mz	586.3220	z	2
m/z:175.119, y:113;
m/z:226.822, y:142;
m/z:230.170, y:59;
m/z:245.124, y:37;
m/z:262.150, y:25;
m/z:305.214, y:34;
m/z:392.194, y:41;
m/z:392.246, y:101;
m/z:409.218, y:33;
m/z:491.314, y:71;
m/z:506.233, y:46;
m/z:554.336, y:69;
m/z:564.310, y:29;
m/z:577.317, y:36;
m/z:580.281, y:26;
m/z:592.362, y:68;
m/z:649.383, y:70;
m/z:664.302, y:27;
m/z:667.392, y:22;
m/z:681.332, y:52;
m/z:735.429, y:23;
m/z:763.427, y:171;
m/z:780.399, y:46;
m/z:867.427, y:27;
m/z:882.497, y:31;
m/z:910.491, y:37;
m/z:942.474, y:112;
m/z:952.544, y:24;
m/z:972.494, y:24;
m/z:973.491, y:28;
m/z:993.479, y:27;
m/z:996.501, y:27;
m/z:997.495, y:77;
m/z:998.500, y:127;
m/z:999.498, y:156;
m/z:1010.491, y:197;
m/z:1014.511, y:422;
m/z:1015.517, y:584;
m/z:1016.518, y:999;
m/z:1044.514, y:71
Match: (+304.21)-SVTGNFSR (prob. 99%)
Modified residues: a TMTpro tag on the N-terminus | Formula: C44[13C]7H83N13[15N]2O16 | Share of listed intensity explained: 25% | Bond coverage: 7 of 7 | Precursor neutral mass: 1170.629 Da | Order not fixed by the main ion series: none
Assigned peaks:
175.12  y1
245.12  y2-NH3
262.15  y2
305.21  intact tag
392.19  y3-NH3
392.25  b1
409.22  y3
491.31  b2
506.23  y4-NH3
577.32  precursor-H2O²⁺
580.28  y5
592.36  b3
649.38  b4
664.30  y6-NH3
681.33  y6
735.43  a5
763.43  b5
780.40  y7
882.50  a6
910.49  b6

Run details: The protein sample was treated with trypsin for digestion. Source instrument: Orbitrap Fusion Lumos.